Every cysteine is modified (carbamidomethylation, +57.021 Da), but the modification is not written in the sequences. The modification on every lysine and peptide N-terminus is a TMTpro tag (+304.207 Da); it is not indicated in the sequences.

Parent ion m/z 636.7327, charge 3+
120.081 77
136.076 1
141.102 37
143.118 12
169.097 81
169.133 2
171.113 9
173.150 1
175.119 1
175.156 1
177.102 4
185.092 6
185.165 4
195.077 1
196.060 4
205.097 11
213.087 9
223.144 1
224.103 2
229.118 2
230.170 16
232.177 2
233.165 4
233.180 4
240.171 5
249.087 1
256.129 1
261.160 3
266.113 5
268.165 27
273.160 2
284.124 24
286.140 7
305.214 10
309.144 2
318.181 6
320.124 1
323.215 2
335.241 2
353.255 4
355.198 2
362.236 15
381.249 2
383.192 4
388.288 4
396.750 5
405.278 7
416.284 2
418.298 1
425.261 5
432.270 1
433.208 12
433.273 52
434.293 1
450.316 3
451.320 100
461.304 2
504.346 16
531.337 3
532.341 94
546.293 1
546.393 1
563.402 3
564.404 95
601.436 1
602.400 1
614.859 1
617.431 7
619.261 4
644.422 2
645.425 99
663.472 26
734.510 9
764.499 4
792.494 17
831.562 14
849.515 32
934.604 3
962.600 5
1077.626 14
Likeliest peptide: GAVLFGLDPAVIK, very high
Modified residues: only the fixed ones; Chemical formula: C78[13C]14H152N16[15N]4O22; Precursor mass error: +1.1 ppm; Bond coverage: 12 of 12; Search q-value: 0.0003; Organism: Rattus norvegicus; Residues whose order the peaks leave open: none
What each peak is: 120.081 (Imm-F) | 141.102 (int PA-CO) | 143.118 (int AV-CO) | 169.097 (int PA) | 171.113 (int AV) | 177.102 (int FG-CO) | 185.092 (int DP-CO) | 205.097 (int FG) | 213.087 (int DP) | 229.118 (int LD) | 233.165 (int LF-CO) | 261.160 (int LF) | 268.165 (int PAV) | 284.124 (int DPA) | 286.140 (int GLD) | 305.214 (cleaved tag) | 318.181 (int LFG) | 362.236 (b1) | 381.249 (int PAVI) | 383.192 (int GLDP) | 405.278 (a2) | 416.284 (y5^2+) | 433.208 (int FGLD) | 433.273 (b2) | 434.293 (y1-NH3) | 451.320 (y1) | 504.346 (a3) | 532.341 (b3) | 546.393 (y2-H2O) | 564.404 (y2) | 617.431 (a4) | 645.425 (b4) | 663.472 (y3) | 734.510 (y4) | 764.499 (a5) | 792.494 (b5) | 831.562 (y5) | 849.515 (b6) | 934.604 (a7) | 962.600 (b7) | 1077.626 (b8)

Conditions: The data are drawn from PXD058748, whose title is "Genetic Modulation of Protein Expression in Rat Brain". The sample analysed here came from Rattus norvegicus. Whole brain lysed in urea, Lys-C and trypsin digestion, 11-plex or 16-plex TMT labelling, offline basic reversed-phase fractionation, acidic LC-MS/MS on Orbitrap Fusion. Recorded for this sample: material: whole brain. The digestion used trypsin. Tandem mass spectra were obtained on Orbitrap Fusion by means of HCD fragmentation.